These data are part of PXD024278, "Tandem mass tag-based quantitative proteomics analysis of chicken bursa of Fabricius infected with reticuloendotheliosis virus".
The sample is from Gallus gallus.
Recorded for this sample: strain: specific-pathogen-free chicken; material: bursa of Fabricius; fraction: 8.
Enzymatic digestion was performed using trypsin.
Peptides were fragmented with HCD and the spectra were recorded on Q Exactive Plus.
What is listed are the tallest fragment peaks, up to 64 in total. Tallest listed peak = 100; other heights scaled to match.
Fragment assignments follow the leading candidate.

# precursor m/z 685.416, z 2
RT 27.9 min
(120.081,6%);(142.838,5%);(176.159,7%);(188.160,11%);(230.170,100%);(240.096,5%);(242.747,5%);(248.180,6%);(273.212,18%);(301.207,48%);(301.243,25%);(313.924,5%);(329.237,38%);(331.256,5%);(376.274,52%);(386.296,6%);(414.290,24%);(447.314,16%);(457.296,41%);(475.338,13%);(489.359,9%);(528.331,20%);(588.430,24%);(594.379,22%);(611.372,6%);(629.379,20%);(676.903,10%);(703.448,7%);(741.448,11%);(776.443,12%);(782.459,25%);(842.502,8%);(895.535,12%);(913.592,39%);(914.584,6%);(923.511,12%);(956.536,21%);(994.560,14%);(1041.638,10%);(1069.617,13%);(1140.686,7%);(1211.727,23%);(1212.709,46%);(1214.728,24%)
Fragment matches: y1 +K(tmt) = 376.27, y2 +A = 447.31, y3 +F = 594.38, y4 +F = 741.45, y5 +T = 842.50, y6 +N = 956.54, y7 +I = 1069.62, b1 +(tmt)-A = 301.21, b2 +I = 414.29, b3 +N = 528.33, b4 +T = 629.38, b5 +F = 776.44, b6 +F = 923.51, b7 +A = 994.56, b4-H2O = 611.37, a1 = 273.21, a2 = 386.30, precursor-NH3^2 = 676.90, immonium F = 120.08, intact tag = 230.17
First choice: (tmt)-AINTFFAK(tmt), confident
Chemical formula: C60[13C]8H106N12[15N]2O15
Calculated monoisotopic mass: 1368.8171 Da
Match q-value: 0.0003
Observed mass: 1368.817 Da
Stretches of unproven order: none